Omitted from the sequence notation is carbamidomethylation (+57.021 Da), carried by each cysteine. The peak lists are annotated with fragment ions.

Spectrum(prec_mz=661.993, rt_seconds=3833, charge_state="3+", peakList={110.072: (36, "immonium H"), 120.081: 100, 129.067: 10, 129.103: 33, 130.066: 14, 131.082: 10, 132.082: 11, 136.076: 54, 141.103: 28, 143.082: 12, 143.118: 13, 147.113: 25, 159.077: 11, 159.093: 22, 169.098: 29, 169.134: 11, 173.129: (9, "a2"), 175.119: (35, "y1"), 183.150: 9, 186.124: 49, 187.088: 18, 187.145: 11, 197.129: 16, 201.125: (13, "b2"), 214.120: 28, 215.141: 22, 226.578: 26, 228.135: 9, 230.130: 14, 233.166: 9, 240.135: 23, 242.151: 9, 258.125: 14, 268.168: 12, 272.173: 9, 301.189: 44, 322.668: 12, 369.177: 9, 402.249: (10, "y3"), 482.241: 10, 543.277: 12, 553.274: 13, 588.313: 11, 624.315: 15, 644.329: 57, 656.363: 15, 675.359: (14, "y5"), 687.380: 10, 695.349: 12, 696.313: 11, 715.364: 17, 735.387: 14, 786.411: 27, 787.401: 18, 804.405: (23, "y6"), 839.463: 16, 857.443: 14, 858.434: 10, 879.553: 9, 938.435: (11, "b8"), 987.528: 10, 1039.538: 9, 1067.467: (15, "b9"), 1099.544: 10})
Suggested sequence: SLHDNELEEIECLINR
Est. probability: 0.90
Could also be: n/a
Modifications: only the fixed ones; Formula: C82H134N24O31S; Monoisotopic mass: 1982.9368 Da; Matched intensity: 14%; Cleavages seen: 7 of 15; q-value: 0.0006; Precursor neutral mass: 1982.957 Da
Probable second peptide in the scan: NVTDLIMNVGAGGGGGAPVAAAAPAAGGGAAAAPAAEEK/5 at m/z 661.34, with 147.11: y1, 214.12: b2, 543.28: b5, 644.33: y6, 656.36: b6, 715.36: y7, 787.40: b7, 857.44: y9, 1099.54: y13

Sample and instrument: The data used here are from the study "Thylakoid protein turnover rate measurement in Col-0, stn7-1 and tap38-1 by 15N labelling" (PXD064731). The sample was obtained from Arabidopsis thaliana. Recorded for this sample: strain: Col-0; genotype: wild type; treatment: 15N metabolic labelling. Proteins were subjected to digestion with trypsin. Mass spectrometer Orbitrap Exploris 240, fragmentation HCD.